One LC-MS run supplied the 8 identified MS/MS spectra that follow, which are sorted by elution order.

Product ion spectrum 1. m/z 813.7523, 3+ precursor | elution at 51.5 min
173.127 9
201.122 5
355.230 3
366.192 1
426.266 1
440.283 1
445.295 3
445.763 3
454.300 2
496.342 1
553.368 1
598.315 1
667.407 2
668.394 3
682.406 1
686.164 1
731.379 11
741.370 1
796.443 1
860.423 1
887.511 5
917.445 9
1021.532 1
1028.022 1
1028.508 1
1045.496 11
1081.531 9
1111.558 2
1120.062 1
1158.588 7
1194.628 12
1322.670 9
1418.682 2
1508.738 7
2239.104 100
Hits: {"SIPSSAHKVNPYLQGEPLRSMQ": "90%"}
Mods: none | Matched intensity: 70% | Bond coverage: 8 of 21 | Residues the ladder does not order: S1-I2, P3-S4, S5-N10, P11-Y12, P17-Q22
Peak assignments: a2+ = 173.127, b2+ = 201.122, y6++ = 366.192, y6+ = 731.379, y7+ = 860.423, y8+ = 917.445, b10+ = 1021.532, y18++ = 1028.022, y9+ = 1045.496, y20-NH3++ = 1111.558, y20++ = 1120.062, y10+ = 1158.588, y12+ = 1418.682, y20+ = 2239.104

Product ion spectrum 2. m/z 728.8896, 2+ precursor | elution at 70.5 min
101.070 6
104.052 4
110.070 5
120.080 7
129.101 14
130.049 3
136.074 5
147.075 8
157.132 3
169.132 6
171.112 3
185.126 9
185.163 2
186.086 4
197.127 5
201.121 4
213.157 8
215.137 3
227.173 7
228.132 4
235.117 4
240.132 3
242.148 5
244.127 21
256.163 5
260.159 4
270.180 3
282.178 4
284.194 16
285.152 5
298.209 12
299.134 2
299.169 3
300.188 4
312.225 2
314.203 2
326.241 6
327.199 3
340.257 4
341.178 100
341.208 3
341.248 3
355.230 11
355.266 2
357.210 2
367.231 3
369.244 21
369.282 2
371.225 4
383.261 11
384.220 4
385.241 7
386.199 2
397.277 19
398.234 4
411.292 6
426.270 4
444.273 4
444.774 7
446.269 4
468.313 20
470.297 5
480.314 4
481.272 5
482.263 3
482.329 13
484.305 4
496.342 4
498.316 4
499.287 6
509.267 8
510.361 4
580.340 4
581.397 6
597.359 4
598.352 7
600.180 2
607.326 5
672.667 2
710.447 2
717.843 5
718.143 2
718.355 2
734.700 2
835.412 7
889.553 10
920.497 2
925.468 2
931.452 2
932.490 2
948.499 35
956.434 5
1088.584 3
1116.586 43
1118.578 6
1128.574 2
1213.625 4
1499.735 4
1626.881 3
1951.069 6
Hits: {"IHGIWNNLPAPPQ": "99%"}
Mods: none | Matched intensity: 36% | Bond coverage: 6 of 12 | Residues the ladder does not order: I1-W5, P9-A10
Peak assignments: imm. Q = 101.070, imm. H = 110.070, y1-NH3+ = 130.049, y1+ = 147.075, y2+ = 244.127, internal LPA = 282.178, y3+ = 341.178, y5+ = 509.267, b5+ = 607.326, b7+ = 835.412, a8+ = 920.497, b8+ = 948.499, a10+ = 1088.584, b10+ = 1116.586, b11+ = 1213.625

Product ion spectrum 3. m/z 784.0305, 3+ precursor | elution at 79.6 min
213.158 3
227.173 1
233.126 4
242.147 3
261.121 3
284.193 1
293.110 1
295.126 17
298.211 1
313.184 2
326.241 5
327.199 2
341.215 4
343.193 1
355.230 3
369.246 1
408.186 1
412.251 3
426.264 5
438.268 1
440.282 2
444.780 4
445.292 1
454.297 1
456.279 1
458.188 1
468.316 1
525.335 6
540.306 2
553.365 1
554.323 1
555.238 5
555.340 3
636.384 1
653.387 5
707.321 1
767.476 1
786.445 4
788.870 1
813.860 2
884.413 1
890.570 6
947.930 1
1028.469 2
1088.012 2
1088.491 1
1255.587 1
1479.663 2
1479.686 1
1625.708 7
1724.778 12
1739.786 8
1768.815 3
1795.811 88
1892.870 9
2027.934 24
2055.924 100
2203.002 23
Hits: {"STQPQHNWMFRPDVAPYFE": "90%"}
Mods: none | Matched intensity: 74% | Bond coverage: 7 of 18 | Residues the ladder does not order: S1-R11, P12-D13
Peak assignments: internal PY-CO = 233.126, internal PY = 261.121, y2+ = 295.126, internal PYF = 408.186, y3+ = 458.188, y4+ = 555.238, b11++ = 707.321, b17++ = 1028.469, b13+ = 1625.708, b14+ = 1724.778, b15+ = 1795.811, b16+ = 1892.870, a17+ = 2027.934, b17+ = 2055.924, b18+ = 2203.002

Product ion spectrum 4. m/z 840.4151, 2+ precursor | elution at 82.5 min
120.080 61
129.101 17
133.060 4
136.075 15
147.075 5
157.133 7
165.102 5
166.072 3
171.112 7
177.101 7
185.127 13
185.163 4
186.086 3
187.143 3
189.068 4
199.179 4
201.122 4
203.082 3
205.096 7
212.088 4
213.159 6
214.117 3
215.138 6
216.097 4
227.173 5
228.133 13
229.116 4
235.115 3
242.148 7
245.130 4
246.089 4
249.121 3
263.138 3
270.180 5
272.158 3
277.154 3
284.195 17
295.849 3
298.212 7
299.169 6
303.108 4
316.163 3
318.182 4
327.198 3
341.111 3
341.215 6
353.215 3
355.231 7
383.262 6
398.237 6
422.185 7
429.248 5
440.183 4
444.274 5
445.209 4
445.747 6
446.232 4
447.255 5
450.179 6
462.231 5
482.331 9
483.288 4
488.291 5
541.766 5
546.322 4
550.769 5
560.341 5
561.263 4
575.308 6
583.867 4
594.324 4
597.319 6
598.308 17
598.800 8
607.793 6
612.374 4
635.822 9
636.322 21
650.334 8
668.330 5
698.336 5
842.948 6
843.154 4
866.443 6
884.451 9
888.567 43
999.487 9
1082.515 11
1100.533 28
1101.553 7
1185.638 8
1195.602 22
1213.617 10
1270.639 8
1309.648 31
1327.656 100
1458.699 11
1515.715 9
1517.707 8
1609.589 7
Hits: {"ALQHFSSLDTLGGMGF-(-0.98)": "99%"}
Mods: amidation on the C-terminus | Matched intensity: 51% | Bond coverage: 9 of 15 | Residues the ladder does not order: A1-L2, Q3-L8
Peak assignments: imm. F = 120.080, a2+ = 157.133, y1+ = 165.102, internal LG = 171.112, b2+ = 185.127, internal TL-CO = 187.143, internal GM = 189.068, internal SL = 201.122, internal TL = 215.138, internal LGG = 228.133, internal LD = 229.116, internal LQ = 242.148, internal GGM = 246.089, internal TLG = 272.158, b10-H2O++ = 541.766, b10++ = 550.769, b11-H2O++ = 598.308, b11-NH3++ = 598.800, b12++ = 635.822, b8-H2O+ = 866.443, b8+ = 884.451, b9+ = 999.487, b10-H2O+ = 1082.515, b10+ = 1100.533, b11-H2O+ = 1195.602, b11+ = 1213.617, b12+ = 1270.639, b13-H2O+ = 1309.648, b13+ = 1327.656, b14+ = 1458.699, b15+ = 1515.715

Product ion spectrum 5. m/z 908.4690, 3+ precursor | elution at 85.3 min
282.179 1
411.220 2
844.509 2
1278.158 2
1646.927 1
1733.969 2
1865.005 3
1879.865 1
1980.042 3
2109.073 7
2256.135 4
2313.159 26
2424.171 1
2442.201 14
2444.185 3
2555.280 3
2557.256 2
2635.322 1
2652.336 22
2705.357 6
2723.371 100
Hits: {"APLEGFEDMSGFLRTIDGIQKPRF-(-0.98)": "90%"}
Mods: amidation on the C-terminus | Matched intensity: 93% | Bond coverage: 11 of 23 | Residues the ladder does not order: G11-D17, G18-F24
Peak assignments: b3+ = 282.179, b4+ = 411.220, y7+ = 844.509, y14+ = 1646.927, y15+ = 1733.969, y16+ = 1865.005, b17+ = 1879.865, y17+ = 1980.042, y18+ = 2109.073, y19+ = 2256.135, y20+ = 2313.159, y21-H2O+ = 2424.171, y21+ = 2442.201, y22+ = 2555.280, y23-NH3+ = 2635.322, y23+ = 2652.336, precursor+ = 2723.371

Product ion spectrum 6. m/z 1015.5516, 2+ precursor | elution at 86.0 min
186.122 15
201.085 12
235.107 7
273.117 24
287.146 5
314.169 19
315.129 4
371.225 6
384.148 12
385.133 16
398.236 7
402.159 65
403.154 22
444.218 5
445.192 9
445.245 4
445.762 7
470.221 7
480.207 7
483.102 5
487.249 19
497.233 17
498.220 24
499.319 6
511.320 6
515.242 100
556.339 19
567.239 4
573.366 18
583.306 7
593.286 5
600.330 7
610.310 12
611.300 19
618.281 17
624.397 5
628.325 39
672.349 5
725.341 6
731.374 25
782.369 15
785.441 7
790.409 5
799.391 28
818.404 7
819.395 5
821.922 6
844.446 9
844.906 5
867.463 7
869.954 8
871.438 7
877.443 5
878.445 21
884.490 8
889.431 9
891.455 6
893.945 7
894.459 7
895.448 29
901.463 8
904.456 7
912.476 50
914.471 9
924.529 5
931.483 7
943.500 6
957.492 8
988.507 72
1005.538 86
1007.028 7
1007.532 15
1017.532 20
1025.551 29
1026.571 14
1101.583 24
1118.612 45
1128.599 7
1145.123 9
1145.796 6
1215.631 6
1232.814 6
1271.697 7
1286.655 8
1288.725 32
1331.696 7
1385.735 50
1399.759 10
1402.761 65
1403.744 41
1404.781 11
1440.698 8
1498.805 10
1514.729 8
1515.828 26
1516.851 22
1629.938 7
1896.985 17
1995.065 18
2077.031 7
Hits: {"SNAELINGLIGM(+15.99)DLGKLSAV-(-0.98)": "99%"}
Mods: oxidation on M12 and amidation on the C-terminus | Matched intensity: 69% | Bond coverage: 12 of 19 | Residues the ladder does not order: S1-A3, G11-L14, L17-A19
Peak assignments: internal GK = 186.122, internal AE = 201.085, b3+ = 273.117, internal AEL = 314.169, internal NAE = 315.129, b4-H2O+ = 384.148, b4-NH3+ = 385.133, internal LING = 398.236, b4+ = 402.159, a5+ = 487.249, b5-H2O+ = 497.233, b5-NH3+ = 498.220, y5-NH3+ = 499.319, b5+ = 515.242, y6-NH3+ = 556.339, y6+ = 573.366, a6+ = 600.330, b6-H2O+ = 610.310, b6-NH3+ = 611.300, b6+ = 628.325, b7-NH3+ = 725.341, b8-NH3+ = 782.369, b8+ = 799.391, b16++ = 821.922, b17-NH3++ = 869.954, b9-H2O+ = 894.459, b9-NH3+ = 895.448, b9+ = 912.476, y9-NH3+ = 931.483, b19++ = 957.492, y10-NH3+ = 988.507, y10+ = 1005.538, precursor-NH3++ = 1007.028, b10-H2O+ = 1007.532, b10+ = 1025.551, y11-NH3+ = 1101.583, y11+ = 1118.612, y13-NH3+ = 1271.697, y13+ = 1288.725, y14-NH3+ = 1385.735, y14+ = 1402.761, b14-NH3+ = 1440.698, y15-NH3+ = 1498.805, b15+ = 1514.729, y15+ = 1515.828, b19-NH3+ = 1896.985

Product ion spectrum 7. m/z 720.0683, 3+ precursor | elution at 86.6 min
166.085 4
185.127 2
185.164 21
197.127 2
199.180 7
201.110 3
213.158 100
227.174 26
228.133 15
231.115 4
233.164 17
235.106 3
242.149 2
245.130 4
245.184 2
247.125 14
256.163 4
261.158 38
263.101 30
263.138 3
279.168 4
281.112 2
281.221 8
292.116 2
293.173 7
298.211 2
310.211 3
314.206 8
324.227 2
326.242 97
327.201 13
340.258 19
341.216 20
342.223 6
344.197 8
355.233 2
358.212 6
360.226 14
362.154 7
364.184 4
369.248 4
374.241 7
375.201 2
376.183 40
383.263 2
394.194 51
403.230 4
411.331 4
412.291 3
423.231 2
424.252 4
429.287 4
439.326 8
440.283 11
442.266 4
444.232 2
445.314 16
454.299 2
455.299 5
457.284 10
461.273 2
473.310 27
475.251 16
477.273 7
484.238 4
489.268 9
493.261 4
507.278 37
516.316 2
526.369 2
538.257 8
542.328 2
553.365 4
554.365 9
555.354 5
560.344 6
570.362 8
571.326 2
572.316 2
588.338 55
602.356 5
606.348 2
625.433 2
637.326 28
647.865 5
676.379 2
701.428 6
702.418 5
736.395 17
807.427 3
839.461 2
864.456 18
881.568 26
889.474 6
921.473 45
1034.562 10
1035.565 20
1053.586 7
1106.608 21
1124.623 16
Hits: {"(-17.03)-QLSTAAKVGLTALGGAVVDRTF": "99%"}
Mods: cyclisation to pyroglutamate on the N-terminus | Matched intensity: 18% | Bond coverage: 12 of 21 | Residues the ladder does not order: Q1-A5, A6-G9, L10-T11, R20-T21
Peak assignments: y1+ = 166.085, a2+ = 197.127, y3+ = 423.231, b5+ = 484.238, y4+ = 538.257, y5+ = 637.326, b14++ = 647.865, b15++ = 676.379, y6+ = 736.395, y7+ = 807.427, b9+ = 839.461, y8+ = 864.456, y9+ = 921.473, y10+ = 1034.562, b11-H2O+ = 1035.565, b11+ = 1053.586, b12-H2O+ = 1106.608, b12+ = 1124.623

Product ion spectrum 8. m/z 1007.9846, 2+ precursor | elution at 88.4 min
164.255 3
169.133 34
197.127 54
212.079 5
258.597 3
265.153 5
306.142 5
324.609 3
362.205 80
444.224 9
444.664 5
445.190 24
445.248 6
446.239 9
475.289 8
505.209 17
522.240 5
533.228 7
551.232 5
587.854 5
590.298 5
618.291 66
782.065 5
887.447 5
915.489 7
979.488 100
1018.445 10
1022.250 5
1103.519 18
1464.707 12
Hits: {"SAFASSPGLSMPPYM(+15.99)IPVF": "90%"}
Mods: oxidation on M15 | Matched intensity: 75% | Bond coverage: 6 of 18 | Residues the ladder does not order: S1-F3, A4-S6, P7-M11, P12-M15, V18-F19
Peak assignments: internal PV-CO = 169.133, internal PV = 197.127, y2+ = 265.153, b3+ = 306.142, y3+ = 362.205, y4+ = 475.289, internal PPYM(+15.99) = 505.209, b6-H2O+ = 533.228, internal PPYM(+15.99)I = 618.291, y8-CH4SO+ = 915.489, y8+ = 979.488, y13+ = 1464.707

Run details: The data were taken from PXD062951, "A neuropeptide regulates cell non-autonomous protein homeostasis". The sample was sourced from Caenorhabditis elegans. Conditions of this sample: material: whole worms (adult hermaphrodites); time: day 2 of adulthood; medium: liquid culture with E. coli OP50; extract: methanol/water/acetic acid peptide extract, delipidated, size-excluded, C18 desalted. The peptides were analyzed without enzymatic digestion. Mass spectrometer: Q Exactive.